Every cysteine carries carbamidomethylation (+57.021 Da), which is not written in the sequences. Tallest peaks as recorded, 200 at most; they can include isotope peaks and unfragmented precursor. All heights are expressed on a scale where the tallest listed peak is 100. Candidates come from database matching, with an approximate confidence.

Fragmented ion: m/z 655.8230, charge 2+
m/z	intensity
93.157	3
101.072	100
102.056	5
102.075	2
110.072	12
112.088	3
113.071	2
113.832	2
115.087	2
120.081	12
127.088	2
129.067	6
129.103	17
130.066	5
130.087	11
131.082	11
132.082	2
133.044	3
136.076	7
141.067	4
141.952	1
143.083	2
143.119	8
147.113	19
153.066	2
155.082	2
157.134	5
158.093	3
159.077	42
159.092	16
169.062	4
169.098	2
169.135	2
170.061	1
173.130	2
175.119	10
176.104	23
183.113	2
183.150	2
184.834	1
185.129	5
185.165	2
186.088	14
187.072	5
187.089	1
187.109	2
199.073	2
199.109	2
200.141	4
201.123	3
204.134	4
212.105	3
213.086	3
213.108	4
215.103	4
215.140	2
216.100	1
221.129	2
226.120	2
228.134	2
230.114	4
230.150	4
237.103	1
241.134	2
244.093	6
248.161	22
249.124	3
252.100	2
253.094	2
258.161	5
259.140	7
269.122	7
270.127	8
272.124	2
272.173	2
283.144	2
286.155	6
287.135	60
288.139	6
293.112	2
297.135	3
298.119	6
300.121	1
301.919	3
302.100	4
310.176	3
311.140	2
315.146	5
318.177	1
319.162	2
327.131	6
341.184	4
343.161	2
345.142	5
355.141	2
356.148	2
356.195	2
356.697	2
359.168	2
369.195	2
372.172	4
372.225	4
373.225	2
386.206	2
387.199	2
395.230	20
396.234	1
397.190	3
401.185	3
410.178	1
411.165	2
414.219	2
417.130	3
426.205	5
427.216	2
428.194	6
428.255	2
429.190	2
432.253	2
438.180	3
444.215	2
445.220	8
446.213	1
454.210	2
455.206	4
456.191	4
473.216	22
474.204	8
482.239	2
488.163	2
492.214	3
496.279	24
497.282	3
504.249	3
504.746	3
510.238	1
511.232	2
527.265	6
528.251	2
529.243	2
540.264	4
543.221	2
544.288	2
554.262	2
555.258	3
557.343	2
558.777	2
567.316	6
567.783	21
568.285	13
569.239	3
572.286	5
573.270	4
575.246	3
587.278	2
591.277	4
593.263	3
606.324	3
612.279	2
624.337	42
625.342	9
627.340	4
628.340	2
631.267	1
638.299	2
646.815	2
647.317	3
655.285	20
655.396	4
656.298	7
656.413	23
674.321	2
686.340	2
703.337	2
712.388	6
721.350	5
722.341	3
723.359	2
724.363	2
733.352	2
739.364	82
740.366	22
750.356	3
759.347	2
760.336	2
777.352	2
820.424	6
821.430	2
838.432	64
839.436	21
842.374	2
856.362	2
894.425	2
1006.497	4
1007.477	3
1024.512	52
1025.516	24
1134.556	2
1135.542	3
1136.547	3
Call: TGQWVDGATFTK
Chance of being right: 99%
Modified residues: none
Theoretical neutral mass: 1309.6303 Da
Mass error: +0.9 ppm
Cleavages seen: 10 of 11
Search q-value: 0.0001
Residues the ladder does not order: T1-G2
Fragment ions: 101.072: imm. Q | 102.075: imm. Q 13C | 120.081: imm. F | 129.067: int(GA) | 129.103: y1-H2O | 130.087: y1-NH3 | 131.082: a2 | 141.067: b2-H2O | 147.113: y1 | 158.093: int(GQ-CO) | 159.077: b2 | 159.092: imm. W | 186.088: int(GQ) | 187.089: int(GQ) 13C | 187.109: int(VD-CO) | 212.105: int(GAT-H2O) | 215.103: int(VD) | 221.129: int(TF-CO) | 230.114: int(GAT) | 230.150: y2-H2O | 244.093: int(DGA) | 248.161: y2 | 249.124: int(TF) | 258.161: int(WV-CO) | 259.140: a3 | 269.122: b3-H2O | 272.124: int(VDG) | 286.155: int(WV) | 287.135: b3 | 288.139: b3 13C | 315.146: int(QW) | 343.161: int(VDGA) | 345.142: int(DGAT) | 395.230: y3 | 396.234: y3 13C | 401.185: int(WVD) | 445.220: a4 | 455.206: b4-H2O | 456.191: b4-NH3 | 473.216: b4 | 496.279: y4 | 497.282: y4 13C | 504.249: y9-NH3²⁺ | 504.746: y9-NH3²⁺ 13C | 529.243: int(QWVD) | 544.288: a5 | 555.258: b5-NH3 | 567.316: y5 | 567.783: y10-H2O²⁺ | 568.285: y10-H2O²⁺ 13C | 572.286: b5 | 606.324: y6-H2O | 624.337: y6 | 625.342: y6 13C | 646.815: p-H2O²⁺ | 647.317: p-NH3²⁺ | 721.350: y7-H2O | 722.341: y7-NH3 | 739.364: y7 | 740.366: y7 13C | 820.424: y8-H2O | 821.430: y8-H2O 13C | 838.432: y8 | 839.436: y8 13C | 1006.497: y9-H2O | 1007.477: y9-NH3 | 1024.512: y9 | 1025.516: y9 13C | 1134.556: y10-H2O | 1135.542: y10-NH3 | 1136.547: y10-NH3 13C

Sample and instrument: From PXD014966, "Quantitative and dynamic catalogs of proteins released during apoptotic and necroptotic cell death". The sample analysed here came from Homo sapiens. Digest: trypsin. Peptides were fragmented with HCD.